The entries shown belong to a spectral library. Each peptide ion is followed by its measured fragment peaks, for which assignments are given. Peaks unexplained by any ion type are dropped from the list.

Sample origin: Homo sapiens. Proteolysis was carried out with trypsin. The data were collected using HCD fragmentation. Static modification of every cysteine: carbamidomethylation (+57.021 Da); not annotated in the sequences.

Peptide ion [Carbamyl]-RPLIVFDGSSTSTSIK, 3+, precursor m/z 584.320
(120.081,100.0) (imm F)
(129.102,37.2) (y1-H2O)
(130.086,20.3) (y1-NH3)
(147.112,31.7) (y1)
(173.128,12.7) (int SI-CO)
(183.148,13.2) (int PL-CO)
(185.165,10.9) (int IV-CO)
(200.114,8.7) (b1)
(201.123,16.1) (int SI)
(211.144,10.2) (int PL)
(213.159,7.2) (int IV)
(260.196,7.1) (y2)
(263.102,13.9) (int FD)
(347.227,6.8) (y3)
(410.251,18.6) (b3)
(495.338,15.6) (a4)
(523.334,61.6) (b4)
(535.312,13.9) (y5)
(549.297,10.8) (b10-H2O++)
(594.405,19.3) (a5)
(622.402,79.2) (b5)
(636.354,16.1) (y6)
(723.383,26.0) (y7)
(769.464,7.2) (b6)
(810.413,11.1) (y8)
(867.442,24.6) (y9)
(884.499,7.7) (b7)
(982.463,23.1) (y10)
(1129.530,9.0) (y11)
How sure: high, 90%

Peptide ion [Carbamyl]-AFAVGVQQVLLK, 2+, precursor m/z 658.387
(120.080,55.3) (imm F)
(129.102,7.9) (y1-H2O)
(130.086,5.6) (y1-NH3)
(143.117,4.6) (int AV-CO)
(147.112,11.2) (y1)
(157.097,2.9) (int VG)
(171.112,2.3) (int AV)
(191.117,6.0) (int FA-CO)
(199.180,2.9) (int LL-CO)
(219.112,11.9) (int FA)
(227.175,2.1) (int LL)
(228.134,4.2) (int VQ)
(234.123,4.1) (a2)
(256.164,2.1) (int VGV)
(257.123,6.2) (int QQ)
(260.196,10.1) (y2)
(262.118,100.0) (b2)
(285.155,4.3) (int GVQ)
(305.160,3.7) (a3)
(333.154,88.8) (b3)
(356.191,5.2) (int VQQ)
(373.279,11.8) (y3)
(413.213,4.8) (int GVQQ)
(432.222,12.8) (b4)
(469.275,2.2) (int QQVL)
(472.348,8.1) (y4)
(489.243,12.7) (b5)
(588.309,2.8) (b6)
(600.407,6.7) (y5)
(711.440,6.4) (y6-NH3)
(728.464,15.7) (y6)
(827.533,10.8) (y7)
(884.552,75.3) (y8)
(983.621,24.5) (y9)
(1054.660,8.6) (y10)
How sure: very high, 99%

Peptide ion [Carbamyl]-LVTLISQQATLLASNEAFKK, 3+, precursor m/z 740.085
(120.080,24.3) (imm F)
(129.102,71.0) (a1)
(147.112,11.8) (y1)
(157.097,90.1) (b1)
(173.128,8.3) (int VT-CO)
(183.113,8.6) (int VT-H2O)
(187.143,25.6) (int TL-CO)
(197.128,7.0) (int TL-H2O)
(199.180,8.9) (int LI-CO)
(201.123,22.3) (int VT)
(215.138,25.6) (int TL)
(216.097,14.0) (int SQ)
(227.175,7.8) (int LI)
(256.165,53.3) (b2)
(257.123,7.3) (int QQ)
(275.206,10.4) (y2)
(296.196,29.1) (int VTL-H2O)
(314.206,10.0) (int VTL)
(339.202,100.0) (b3-H2O)
(344.156,11.1) (int SQQ)
(357.212,27.3) (b3)
(415.193,8.4) (int SQQA)
(452.286,40.0) (b4-H2O)
(470.293,8.9) (b4)
(493.309,8.4) (y4)
(736.402,8.8) (y6)
(766.411,16.9) (y14-NH3++)
(774.914,7.1) (y14++)
(775.415,10.3) (y14++ M+1)
(809.424,8.5) (y15-H2O++)
(809.929,9.5) (y15-NH3++)
(818.435,45.7) (y15++)
(823.427,31.4) (y7)
(874.975,44.3) (y16++)
(894.462,58.2) (y8)
(931.520,14.2) (y17++)
(982.044,28.2) (y18++)
(1007.550,53.2) (y9)
(1120.632,29.3) (y10)
(1221.682,42.1) (y11)
(1292.712,31.7) (y12)
(1403.731,7.5) (y13-NH3)
(1420.774,14.8) (y13)
(1635.855,7.0) (y15)
(1636.855,8.1) (y15 M+1)
How sure: very high, 99%